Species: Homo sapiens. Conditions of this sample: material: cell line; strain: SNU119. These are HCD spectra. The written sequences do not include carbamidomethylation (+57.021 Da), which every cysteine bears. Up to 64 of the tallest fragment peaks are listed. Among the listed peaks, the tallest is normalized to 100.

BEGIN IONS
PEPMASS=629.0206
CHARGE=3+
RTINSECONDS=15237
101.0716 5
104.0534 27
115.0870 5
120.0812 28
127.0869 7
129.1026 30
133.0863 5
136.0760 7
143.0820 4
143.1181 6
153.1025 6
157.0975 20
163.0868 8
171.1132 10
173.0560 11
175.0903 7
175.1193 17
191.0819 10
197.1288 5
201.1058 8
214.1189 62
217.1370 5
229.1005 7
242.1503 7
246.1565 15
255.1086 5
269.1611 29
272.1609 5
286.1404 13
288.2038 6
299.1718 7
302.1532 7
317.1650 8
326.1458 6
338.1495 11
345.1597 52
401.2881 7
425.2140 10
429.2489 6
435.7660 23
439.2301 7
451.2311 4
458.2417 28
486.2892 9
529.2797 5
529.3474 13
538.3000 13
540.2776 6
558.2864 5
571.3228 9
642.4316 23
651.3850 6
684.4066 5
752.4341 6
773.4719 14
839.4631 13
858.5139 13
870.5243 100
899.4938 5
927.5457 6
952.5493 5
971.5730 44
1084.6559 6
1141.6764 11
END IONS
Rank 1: [Carbamyl]-LGMIAGGTGITPMLQLIR
Confidence: confident
PTMs: carbamylation on the N-terminus
Monoisotopic mass: 1884.0325 Da
Precursor mass error: +4.0 ppm
Intensity explained: 65%
Backbone bonds with an ion: 15 of 17
What each peak is: 175.1193 y1; 288.2038 y2; 401.2881 y3; 529.3474 y4; 642.4316 y5; 773.4719 y6; 870.5243 y7; 435.7660 y7++; 971.5730 y8; 486.2892 y8++; 1084.6559 y9; 1141.6764 y10; 157.0975 b1; 214.1189 b2; 345.1597 b3; 458.2417 b4; 529.2797 b5; 129.1026 a1; 317.1650 a3; 143.1181 int. GI-CO; 171.1132 int. GI; 201.1058 int. PM-CO; 229.1005 int. PM; 242.1503 int. LQ; 272.1609 int. TGI; 299.1718 int. IAGG; 302.1532 int. GMI; 101.0716 immonium Q; 104.0534 immonium M